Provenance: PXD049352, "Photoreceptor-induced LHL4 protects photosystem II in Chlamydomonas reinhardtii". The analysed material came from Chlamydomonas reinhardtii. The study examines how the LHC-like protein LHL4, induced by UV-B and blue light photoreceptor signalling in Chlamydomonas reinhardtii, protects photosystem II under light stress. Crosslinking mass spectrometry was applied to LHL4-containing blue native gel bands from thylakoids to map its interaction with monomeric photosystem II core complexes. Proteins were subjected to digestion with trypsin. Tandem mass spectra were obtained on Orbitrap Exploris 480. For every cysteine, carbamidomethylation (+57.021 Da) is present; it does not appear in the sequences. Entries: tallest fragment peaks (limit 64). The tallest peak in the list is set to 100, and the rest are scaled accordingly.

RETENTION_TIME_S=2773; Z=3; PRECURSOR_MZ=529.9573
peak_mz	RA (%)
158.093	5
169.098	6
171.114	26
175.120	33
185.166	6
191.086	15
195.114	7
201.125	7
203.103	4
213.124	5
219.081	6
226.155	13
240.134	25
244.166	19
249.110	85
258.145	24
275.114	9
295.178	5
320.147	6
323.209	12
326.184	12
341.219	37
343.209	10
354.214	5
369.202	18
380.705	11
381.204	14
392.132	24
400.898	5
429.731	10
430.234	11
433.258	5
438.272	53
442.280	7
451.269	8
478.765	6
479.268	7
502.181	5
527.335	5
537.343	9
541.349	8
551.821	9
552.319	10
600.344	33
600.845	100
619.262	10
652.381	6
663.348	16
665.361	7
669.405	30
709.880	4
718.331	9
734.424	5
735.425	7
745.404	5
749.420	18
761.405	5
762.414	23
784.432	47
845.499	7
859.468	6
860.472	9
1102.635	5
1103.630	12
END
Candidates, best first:
* GISMPPKQPDVPPPK	0.99
Mods: none
Chemical formula: C72H118N18O20S
Bond coverage: 9 of 14
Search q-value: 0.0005
Protein: Lhc-like protein Lhl2 (Lhl2, Q5W9T3)
Protein's organism: Chlamydomonas reinhardtii
Order not shown by the fragments: G1-I2, P6-Q8, P9-D10, P14-K15
Matched peaks: b2 (171.114), y2-18 (226.155), b3-18 (240.134), y2 (244.166), b3 (258.145), y3-18 (323.209), y3 (341.219), int(PKQ) (354.214), y8-18^2+ (430.234), y4 (438.272), int(PPKQ) (451.269), y5 (537.343), y10^2+ (551.821), y10^2+ M+1 (552.319), y11^2+ (600.344), int(PPKQPD) (663.348), int(PKQPDV) (665.361), y7 (749.420), y8-18 (859.468), y10 (1102.635)